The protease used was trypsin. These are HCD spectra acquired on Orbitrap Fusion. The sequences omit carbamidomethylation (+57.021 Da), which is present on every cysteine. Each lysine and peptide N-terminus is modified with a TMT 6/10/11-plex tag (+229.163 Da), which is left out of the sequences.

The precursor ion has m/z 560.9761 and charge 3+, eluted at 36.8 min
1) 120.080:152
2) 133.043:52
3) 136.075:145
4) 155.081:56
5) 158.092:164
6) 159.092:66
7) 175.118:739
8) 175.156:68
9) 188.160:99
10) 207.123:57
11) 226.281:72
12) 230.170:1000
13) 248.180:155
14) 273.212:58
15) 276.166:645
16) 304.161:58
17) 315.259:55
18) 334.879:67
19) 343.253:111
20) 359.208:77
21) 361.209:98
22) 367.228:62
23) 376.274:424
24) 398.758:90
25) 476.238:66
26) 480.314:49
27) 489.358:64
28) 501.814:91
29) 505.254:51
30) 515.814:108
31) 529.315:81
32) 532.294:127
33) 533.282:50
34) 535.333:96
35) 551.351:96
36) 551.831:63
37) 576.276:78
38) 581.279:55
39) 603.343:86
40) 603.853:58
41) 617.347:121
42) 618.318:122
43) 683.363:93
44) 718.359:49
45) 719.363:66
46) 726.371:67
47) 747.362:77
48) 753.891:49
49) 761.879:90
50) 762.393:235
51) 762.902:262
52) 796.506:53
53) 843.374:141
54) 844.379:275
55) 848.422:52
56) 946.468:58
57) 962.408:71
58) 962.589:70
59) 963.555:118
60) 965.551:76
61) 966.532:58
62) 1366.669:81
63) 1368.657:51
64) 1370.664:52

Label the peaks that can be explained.
y1 = 175.118 | y4 = 505.254 | y7 = 848.422 | y8²⁺ = 603.343 | b1 = 361.209 | b2 = 476.238 | b5²⁺ = 532.294 | b7²⁺ = 617.347 | y1-NH3 = 158.092 | Imm-C(cam) = 133.043 | tag ion = 230.170

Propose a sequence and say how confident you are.
1. MDKTELGCLR (prob. 0.99)

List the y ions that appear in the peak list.
y1, y4, y7 and y8.

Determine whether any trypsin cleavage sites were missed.
The peptide has 1, after K3.

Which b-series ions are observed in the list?
b1, b2, b5 and b7.

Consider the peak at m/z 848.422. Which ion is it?
m/z 848.422, ion y7, the last 7 residues (TELGCLR), charge 1+.